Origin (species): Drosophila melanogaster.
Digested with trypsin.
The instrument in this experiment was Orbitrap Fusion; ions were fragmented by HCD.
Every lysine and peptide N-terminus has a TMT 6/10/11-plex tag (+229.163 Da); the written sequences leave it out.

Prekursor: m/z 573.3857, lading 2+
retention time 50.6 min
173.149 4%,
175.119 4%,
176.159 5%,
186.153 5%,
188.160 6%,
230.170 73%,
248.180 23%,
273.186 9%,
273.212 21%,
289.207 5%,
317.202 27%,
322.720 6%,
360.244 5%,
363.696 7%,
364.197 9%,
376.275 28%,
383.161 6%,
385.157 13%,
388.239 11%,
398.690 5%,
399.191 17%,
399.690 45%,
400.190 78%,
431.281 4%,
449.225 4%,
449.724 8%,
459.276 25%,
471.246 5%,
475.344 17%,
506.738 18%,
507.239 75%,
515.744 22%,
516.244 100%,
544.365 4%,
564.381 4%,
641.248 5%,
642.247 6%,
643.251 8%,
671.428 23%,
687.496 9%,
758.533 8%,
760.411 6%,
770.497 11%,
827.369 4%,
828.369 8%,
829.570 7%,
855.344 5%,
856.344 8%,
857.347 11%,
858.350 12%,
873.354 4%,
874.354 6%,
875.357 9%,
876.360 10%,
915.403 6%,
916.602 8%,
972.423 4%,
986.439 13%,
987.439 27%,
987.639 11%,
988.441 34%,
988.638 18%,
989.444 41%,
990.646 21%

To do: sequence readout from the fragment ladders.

Neutral mass 1144.757 Da (precursor m/z 573.3857, 2+).

Reading the y ions from the C-terminus, with water plus a proton (19.018) as the start:
y1 376.275: +357.257 = K(+229.16)
y2 475.344: +99.069 = V
y4 687.496: +212.152 = a mass that would fit L/I + V
y5 758.533: +71.037 = A
y6 829.570: +71.037 = A
The whole peptide (MH+) lies 316.19 above the last y ion, matching S with the terminal +229.16

For the b series, read from the N-terminus and start from a proton (1.007):
b1 317.202: +316.195 = S with the terminal +229.16
b2 388.239: +71.037 = A
b3 459.276: +71.037 = A
b5 671.428: +212.152 = a mass that would fit L/I + V
b6 770.497: +99.069 = V
Difference between MH+ less water and the last b ion: 357.26 = K(+229.16)

Together the steps give SAA<gap 212.152>VK, with each open stretch written as its mass.

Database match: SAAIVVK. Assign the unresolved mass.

The gap of 212.152 is IV, calculated 212.152.
Whole peptide: calculated 1144.759 Da, measured 1144.757.

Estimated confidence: probable
Fragment ions:
y1 376.28
y2 475.34
y4 687.50
y5 758.53
y6 829.57
b1 317.20
b2 388.24
b3 459.28
b5 671.43
b6 770.50
a1 289.21
a2 360.24
a3 431.28
parent-H2O^2 564.38
whole tag 230.17